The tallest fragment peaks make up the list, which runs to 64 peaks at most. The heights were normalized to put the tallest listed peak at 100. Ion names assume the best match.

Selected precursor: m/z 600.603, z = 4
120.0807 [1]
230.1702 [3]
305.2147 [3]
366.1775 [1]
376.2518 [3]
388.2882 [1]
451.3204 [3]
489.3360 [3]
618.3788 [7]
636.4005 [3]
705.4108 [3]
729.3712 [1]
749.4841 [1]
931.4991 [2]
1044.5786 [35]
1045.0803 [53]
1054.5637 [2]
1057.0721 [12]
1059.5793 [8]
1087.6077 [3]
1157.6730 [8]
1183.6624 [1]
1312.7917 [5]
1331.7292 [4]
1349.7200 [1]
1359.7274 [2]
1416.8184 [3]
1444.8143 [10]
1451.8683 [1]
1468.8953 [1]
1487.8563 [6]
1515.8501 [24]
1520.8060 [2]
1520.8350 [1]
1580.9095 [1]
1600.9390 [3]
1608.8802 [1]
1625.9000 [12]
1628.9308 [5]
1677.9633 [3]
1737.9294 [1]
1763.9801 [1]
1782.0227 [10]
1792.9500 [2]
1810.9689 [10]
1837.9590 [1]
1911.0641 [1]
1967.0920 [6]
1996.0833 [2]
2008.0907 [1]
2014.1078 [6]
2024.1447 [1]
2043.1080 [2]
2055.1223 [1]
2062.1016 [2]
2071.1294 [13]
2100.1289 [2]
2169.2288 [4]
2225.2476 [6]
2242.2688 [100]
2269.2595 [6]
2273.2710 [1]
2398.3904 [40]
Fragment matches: none
Best hit: no peptide assigned
Measured neutral mass: 2398.383 Da

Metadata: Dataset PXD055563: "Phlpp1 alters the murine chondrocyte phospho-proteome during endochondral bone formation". Sample: Mus musculus. Conditions of this sample: material: chondrocytes; extract: total protein (unenriched); fraction: 07. The proteins were cleaved with trypsin. Instrument of acquisition: Orbitrap Fusion Lumos.